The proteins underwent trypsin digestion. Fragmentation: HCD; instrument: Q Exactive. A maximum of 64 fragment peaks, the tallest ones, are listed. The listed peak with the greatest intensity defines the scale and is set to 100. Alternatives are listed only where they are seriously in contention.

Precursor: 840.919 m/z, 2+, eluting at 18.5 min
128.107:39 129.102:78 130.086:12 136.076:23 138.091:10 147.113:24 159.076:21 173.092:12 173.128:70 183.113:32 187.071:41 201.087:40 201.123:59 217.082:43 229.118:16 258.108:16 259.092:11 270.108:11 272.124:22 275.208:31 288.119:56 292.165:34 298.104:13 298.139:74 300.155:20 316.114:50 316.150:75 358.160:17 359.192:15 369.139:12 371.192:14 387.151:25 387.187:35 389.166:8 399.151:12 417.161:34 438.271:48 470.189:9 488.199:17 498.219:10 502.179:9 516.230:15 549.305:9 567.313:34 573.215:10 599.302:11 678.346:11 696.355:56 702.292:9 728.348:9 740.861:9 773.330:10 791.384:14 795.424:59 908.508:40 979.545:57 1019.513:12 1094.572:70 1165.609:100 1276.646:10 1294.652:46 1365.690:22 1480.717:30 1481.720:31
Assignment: VTDAEADALVEEYKK
Probability: 99%
Modified residues: none
Chemical formula: C73H117N17O28
Calculated monoisotopic mass: 1679.8254 Da
Cleavages seen: 14 of 14
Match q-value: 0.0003
What each peak is:
| m/z | ion |
|---|---|
| 147.113 | y1 |
| 275.208 | y2 |
| 438.271 | y3 |
| 567.313 | y4 |
| 696.355 | y5 |
| 795.424 | y6 |
| 908.508 | y7 |
| 979.545 | y8 |
| 1094.572 | y9 |
| 1165.609 | y10 |
| 1294.652 | y11 |
| 1365.690 | y12 |
| 1480.717 | y13 |
| 740.861 | y13++ |
| 791.384 | y14++ |
| 201.123 | b2 |
| 316.150 | b3 |
| 387.187 | b4 |
| 516.230 | b5 |
| 702.292 | b7 |
| 773.330 | b8 |
| 129.102 | y1-H2O |
| 130.086 | y1-NH3 |
| 549.305 | y4-H2O |
| 678.346 | y5-H2O |
| 1276.646 | y11-H2O |
| 183.113 | b2-H2O |
| 298.139 | b3-H2O |
| 498.219 | b5-H2O |
| 173.128 | a2 |
| 359.192 | a4 |
| 159.076 | int. DA-CO |
| 173.092 | int. AE-CO |
| 187.071 | int. DA |
| 201.087 | int. AE |
| 217.082 | int. TD |
| 229.118 | int. VE |
| 258.108 | int. ADA |
| 259.092 | int. EE |
| 270.108 | int. TDA-H2O |
| 272.124 | int. AEA |
| 288.119 | int. TDA |
| 292.165 | int. YK |
| 298.104 | int. DAE-H2O |
| 300.155 | int. DAL |
| 316.114 | int. DAE |
| 358.160 | int. VEE |
| 371.192 | int. ADAL |
| 387.151 | int. DAEA |
| 417.161 | int. TDAE |
| 136.076 | imm Y |
| 1481.720 | y13 isotope |